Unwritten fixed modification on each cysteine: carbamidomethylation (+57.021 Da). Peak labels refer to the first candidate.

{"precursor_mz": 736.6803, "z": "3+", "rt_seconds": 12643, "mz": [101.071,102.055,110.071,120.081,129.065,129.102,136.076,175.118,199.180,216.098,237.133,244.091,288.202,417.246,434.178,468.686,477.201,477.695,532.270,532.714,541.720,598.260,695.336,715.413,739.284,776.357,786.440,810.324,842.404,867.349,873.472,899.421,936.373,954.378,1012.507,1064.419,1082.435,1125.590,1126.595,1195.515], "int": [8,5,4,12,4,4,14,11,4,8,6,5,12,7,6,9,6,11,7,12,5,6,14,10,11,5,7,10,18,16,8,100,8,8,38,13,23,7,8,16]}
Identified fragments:
175.118: y1+ +R
288.202: y2+ +I
417.246: y3+ +E
532.270: y4+ +D
695.336: y5+ +Y
842.404: y6+ +F
899.421: y7+ +G
1012.507: y8+ +I
1125.590: y9+ +L
237.133: b2+ +VH
739.284: b6+
810.324: b7+ +A
867.349: b8+ +G
434.178: b8++
954.378: b9+ +S
477.695: b9++
1082.435: b10+ +Q
541.720: b10++
1195.515: b11+ +L
598.260: b11++
477.201: b4-H2O+
936.373: b9-H2O+
468.686: b9-H2O++
1064.419: b10-H2O+
532.714: b10-H2O++
129.065: int(AG)
216.098: int(SQ)
244.091: int(DAG)
101.071: immonium Q
102.055: immonium E
110.071: immonium H
120.081: immonium F
136.076: immonium Y
1126.595: y9+ isotope
Possible peptides:
1. VHEEEDAGSQLIGFYDEIR via the M+1 peak (prob. 90%)
Modifications: none | Elemental formula: C96H143N25O35 | Backbone bonds with an ion: 14 of 18 | Source protein: Inter-alpha-trypsin inhibitor heavy chain H5 (ITIH5, Q86UX2) | Taxon: Homo sapiens | Observed mass: 2207.019 Da (M+1 peak)

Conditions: Organism of origin: Homo sapiens. Conditions of this sample: fraction: 01. Peptides were generated by digestion with trypsin. Tandem mass spectra were obtained by HCD.